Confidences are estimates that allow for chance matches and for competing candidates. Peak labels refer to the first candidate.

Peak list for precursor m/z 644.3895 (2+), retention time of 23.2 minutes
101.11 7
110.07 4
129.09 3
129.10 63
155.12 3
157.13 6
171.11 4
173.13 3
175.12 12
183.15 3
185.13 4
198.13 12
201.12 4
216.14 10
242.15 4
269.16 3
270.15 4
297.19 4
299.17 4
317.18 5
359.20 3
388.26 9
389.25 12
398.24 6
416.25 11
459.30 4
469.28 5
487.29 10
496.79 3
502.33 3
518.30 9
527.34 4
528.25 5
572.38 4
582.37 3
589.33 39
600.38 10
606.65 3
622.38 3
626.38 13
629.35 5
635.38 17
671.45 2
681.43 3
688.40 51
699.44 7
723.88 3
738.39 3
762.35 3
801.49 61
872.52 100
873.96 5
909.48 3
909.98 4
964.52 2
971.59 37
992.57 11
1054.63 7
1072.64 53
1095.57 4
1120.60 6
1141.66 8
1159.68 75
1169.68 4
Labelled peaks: 175.12 = y1, 389.25 = y3, 518.30 = y4, 589.33 = y5, 688.40 = y6, 801.49 = y7, 872.52 = y8, 971.59 = y9, 1072.64 = y10, 1159.68 = y11, 216.14 = b2, 317.18 = b3, 416.25 = b4, 487.29 = b5, 600.38 = b6, 699.44 = b7, 1054.63 = y10-H2O, 1141.66 = y11-H2O, 198.13 = b2-H2O, 299.17 = b3-H2O, 398.24 = b4-H2O, 469.28 = b5-H2O, 582.37 = b6-H2O, 681.43 = b7-H2O, 101.11 = a1, 388.26 = a4, 459.30 = a5, 572.38 = a6, 671.45 = a7, 635.38 = prec-H2O++, 157.13 = internal AL-CO, 171.11 = internal VA, 173.13 = internal TV-CO, 185.13 = internal AL, 201.12 = internal TV, 359.20 = internal STVA
Candidates:
1. KSTVALVAETLR [very high, 99%]
PTMs: none
Chemical formula: C56H102N16O18
Calculated monoisotopic mass: 1286.7558 Da
Error: +6.7 ppm
Bond coverage: 10 of 11
From protein: ATP synthase subunit alpha (atpA, A0A4P6HP40)
Observed mass: 1286.764 Da

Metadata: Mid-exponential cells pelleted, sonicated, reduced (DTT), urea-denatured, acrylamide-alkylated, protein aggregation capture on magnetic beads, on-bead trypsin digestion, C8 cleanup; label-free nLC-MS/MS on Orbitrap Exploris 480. Experimental condition: material: cells; genotype: wild type; treatment: electron donor: ethanol; dose: 20 mM; medium: sulfate basal medium with cobalt and vitamin B12; time: mid-exponential phase. Protein digestion was performed with trypsin. The mass spectrometer used was Orbitrap Exploris 480, with HCD as the fragmentation method.